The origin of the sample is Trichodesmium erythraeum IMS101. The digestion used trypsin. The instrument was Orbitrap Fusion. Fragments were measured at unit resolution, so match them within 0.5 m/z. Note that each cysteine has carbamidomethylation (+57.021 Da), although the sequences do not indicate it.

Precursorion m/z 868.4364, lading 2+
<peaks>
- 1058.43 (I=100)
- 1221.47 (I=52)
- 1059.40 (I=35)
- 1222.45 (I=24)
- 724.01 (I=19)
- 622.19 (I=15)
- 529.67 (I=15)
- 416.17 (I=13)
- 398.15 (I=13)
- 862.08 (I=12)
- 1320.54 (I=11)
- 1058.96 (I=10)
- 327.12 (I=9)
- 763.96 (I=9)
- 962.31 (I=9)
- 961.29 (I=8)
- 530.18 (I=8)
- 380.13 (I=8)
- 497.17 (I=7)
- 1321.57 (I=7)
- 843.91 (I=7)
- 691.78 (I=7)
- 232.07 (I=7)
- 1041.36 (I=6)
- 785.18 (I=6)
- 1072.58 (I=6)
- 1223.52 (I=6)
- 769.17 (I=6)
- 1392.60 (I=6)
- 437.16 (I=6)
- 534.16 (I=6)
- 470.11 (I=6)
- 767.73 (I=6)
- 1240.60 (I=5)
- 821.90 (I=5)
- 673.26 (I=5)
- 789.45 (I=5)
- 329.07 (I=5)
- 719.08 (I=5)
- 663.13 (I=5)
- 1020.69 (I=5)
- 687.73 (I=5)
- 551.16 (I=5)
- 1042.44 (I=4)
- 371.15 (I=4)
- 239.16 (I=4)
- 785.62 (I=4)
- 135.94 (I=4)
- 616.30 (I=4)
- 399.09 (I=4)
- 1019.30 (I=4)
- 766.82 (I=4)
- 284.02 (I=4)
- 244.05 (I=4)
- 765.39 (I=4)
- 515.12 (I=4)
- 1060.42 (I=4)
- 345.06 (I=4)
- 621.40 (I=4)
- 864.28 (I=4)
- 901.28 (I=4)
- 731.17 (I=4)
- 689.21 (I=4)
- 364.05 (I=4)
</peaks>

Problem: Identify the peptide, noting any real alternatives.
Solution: {"SGSLAVYPPLEGGFEGR": "secure, 99%"}

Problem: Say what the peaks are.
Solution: immonium Y at 135.94, b4-H2O at 327.12, b4 at 345.06, b5-H2O at 398.15, b5 at 416.17, b6-H2O at 497.17, b6 at 515.12, y10²⁺ at 529.67, y6 at 622.19, y8 at 864.28, y9 at 961.29, y10-NH3 at 1041.36, y10-NH3 isotope at 1042.44, y10 at 1058.43, y11 at 1221.47, y11 isotope at 1222.45, y12 at 1320.54, y12 isotope at 1321.57

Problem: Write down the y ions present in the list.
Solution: y6, y8, y9, y10, y11 and y12.